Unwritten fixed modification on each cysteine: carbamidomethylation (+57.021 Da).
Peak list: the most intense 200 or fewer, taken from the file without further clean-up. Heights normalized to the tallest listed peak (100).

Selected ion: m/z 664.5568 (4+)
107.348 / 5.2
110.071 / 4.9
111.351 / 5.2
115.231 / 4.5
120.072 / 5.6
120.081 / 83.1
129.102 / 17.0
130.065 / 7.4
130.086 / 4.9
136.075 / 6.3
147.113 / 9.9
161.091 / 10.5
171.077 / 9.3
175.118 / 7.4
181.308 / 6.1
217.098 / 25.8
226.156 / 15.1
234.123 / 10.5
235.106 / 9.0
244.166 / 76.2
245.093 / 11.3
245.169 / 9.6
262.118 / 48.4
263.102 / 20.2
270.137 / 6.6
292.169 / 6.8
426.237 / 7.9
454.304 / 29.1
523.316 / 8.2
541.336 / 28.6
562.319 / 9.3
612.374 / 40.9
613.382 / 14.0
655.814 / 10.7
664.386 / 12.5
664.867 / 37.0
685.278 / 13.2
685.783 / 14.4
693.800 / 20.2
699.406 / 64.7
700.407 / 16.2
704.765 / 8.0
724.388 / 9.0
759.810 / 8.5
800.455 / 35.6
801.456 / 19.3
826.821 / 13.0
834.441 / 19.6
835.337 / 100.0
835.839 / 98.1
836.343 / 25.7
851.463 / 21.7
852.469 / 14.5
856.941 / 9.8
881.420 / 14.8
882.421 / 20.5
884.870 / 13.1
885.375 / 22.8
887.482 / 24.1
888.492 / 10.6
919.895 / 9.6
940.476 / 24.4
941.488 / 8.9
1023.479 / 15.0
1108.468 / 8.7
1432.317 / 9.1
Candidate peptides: {"FNFDKEKDDDDQGDVSTSASPLPK": "fairly confident"}
Mass error: -0.1 ppm; Intensity explained: 68%; Bonds covered: 11 of 23; From protein: Apical cap protein 1 (TGME49_311480, A0A125YRN8)
Fragment matches:
  120.081 immonium F
  129.102 y1-H2O
  130.086 y1-NH3
  147.113 y1
  226.156 y2-H2O
  234.123 a2
  235.106 int(FD-CO)
  244.166 y2
  245.093 b2-NH3
  245.169 y2 M+1
  262.118 b2
  263.102 int(FD)
  454.304 y4
  541.336 y5
  612.374 y6
  613.382 y6 M+1
  685.278 b11++
  685.783 b11++ M+1
  699.406 y7
  700.407 y7 M+1
  800.455 y8
  801.456 y8 M+1
  826.821 b14-NH3++
  835.337 b14++
  835.839 b14++ M+1
  836.343 b14++ M+2
  884.870 b15++
  885.375 b15++ M+1
  887.482 y9
  888.492 y9 M+1

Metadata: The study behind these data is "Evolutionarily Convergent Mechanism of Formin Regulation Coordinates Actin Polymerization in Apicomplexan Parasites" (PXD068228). Species of origin: Toxoplasma gondii ME49. Conditions of this sample: strain: ME49; extract: in-gel tryptic digest. Proteins were cut into peptides with trypsin. Data were collected on Orbitrap Eclipse.